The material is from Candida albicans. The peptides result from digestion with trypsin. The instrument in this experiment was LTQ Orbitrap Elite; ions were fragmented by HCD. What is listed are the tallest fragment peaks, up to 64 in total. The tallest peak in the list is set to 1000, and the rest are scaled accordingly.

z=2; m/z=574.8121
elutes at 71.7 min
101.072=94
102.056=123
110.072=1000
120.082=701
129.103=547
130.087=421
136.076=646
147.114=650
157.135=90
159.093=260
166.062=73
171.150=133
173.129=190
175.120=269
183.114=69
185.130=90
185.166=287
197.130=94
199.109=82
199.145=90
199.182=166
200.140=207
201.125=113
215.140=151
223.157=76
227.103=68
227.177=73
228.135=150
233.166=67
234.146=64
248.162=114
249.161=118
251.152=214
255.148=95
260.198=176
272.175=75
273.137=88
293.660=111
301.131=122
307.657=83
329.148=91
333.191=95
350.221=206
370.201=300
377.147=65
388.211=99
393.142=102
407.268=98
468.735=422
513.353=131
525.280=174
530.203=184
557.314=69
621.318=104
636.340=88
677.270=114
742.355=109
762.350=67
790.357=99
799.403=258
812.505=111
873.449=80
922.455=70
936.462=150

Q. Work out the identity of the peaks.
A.
147.11 → y_1
260.20 → y_2
407.27 → y_3
636.34 → y_5
799.40 → y_6
936.46 → y_7
468.74 → y_7^2
525.28 → y_8^2
350.22 → b_3
742.36 → b_6
129.10 → y_1-H2O
130.09 → y_1-NH3
185.17 → a_2
223.16 → internal-LH-CO
251.15 → internal-LH
273.14 → internal-HY-CO
301.13 → internal-HY
377.15 → internal-NDF
393.14 → internal-YND
530.20 → internal-HYND
110.07 → imm H
120.08 → imm F
136.08 → imm Y

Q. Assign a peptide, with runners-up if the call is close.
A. VLHYNDFLK (prob. 99%)

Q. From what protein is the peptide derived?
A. Bifunctional glycerol-3-phosphate/glycerone-phosphate O-acyltransferase (SCT1, A0A1D8PJ38), residues 378 to 386.

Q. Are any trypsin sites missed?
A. No, none.

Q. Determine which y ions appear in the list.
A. y1, y2, y3, y5, y6, y7 and y8.

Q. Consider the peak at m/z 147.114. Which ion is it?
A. The identity of the m/z 147.114 peak is y_1: the last residue (K), charge 1+.